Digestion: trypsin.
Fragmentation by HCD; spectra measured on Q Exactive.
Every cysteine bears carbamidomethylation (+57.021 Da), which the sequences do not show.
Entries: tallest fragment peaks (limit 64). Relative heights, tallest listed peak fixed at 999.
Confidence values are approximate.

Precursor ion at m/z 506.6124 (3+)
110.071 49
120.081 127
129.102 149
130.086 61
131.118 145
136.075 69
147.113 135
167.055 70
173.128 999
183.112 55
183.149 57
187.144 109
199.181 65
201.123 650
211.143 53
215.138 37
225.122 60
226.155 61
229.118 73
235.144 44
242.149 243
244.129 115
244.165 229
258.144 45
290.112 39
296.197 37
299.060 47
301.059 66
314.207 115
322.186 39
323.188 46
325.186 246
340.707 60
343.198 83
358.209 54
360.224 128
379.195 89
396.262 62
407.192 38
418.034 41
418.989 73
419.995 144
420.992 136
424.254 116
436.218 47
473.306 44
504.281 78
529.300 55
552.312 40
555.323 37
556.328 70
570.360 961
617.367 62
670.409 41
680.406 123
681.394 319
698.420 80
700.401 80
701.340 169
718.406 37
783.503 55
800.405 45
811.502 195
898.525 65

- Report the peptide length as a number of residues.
  The peptide has 14 residues.

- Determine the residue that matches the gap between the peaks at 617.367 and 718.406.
  The gap comes to 101.039. The residue that fits is threonine (T), residue mass 101.048.

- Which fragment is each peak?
  147.113 y1
244.165 y2
529.300 y5
701.340 y7
800.405 y8
258.144 b2
504.281 b4
617.367 b5
718.406 b6
129.102 y1-H2O
130.086 y1-NH3
226.155 y2-H2O
244.129 b4-NH3^2
700.401 b6-H2O
120.081 immonium F

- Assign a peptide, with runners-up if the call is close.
  KEFVLTVGDGDLPK [99%]

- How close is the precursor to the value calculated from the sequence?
  m/z calculated: 506.6118. Resulting error: +1.1 ppm.

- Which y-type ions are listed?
  y1, y2, y5, y7 and y8.

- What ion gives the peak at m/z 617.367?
  For m/z 617.367, the assignment is b5: the first 5 residues (KEFVL), charge 1+.